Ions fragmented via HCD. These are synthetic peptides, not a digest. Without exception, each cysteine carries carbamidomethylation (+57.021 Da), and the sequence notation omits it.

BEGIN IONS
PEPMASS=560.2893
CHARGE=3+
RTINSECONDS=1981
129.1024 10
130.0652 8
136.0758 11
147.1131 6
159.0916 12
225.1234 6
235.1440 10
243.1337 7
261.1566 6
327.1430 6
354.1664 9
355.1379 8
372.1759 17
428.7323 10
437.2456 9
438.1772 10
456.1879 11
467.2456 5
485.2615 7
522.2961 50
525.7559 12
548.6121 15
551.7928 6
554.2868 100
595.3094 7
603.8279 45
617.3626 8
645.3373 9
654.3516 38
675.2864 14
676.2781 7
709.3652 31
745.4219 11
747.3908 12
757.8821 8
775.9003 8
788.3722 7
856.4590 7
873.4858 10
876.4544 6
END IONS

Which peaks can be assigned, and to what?
129.1024,y1-H2O
136.0758,Y immonium
147.1131,y1
159.0916,W immonium
261.1566,y2
355.1379,b3-NH3
428.7323,y7-NH3^2+
437.2456,y7^2+
456.1879,b4-NH3
522.2961,y9^2+
554.2868,prec-H2O^3+
595.3094,y10-NH3^2+
603.8279,y10^2+
617.3626,y5
654.3516,y11^2+
675.2864,b6-H2O
676.2781,b6-NH3
745.4219,y6
747.3908,y12^2+
775.9003,y13^2+
788.3722,b7-H2O
856.4590,y7-NH3
873.4858,y7

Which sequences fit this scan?
QGWTYGIQQDLKNK (99%)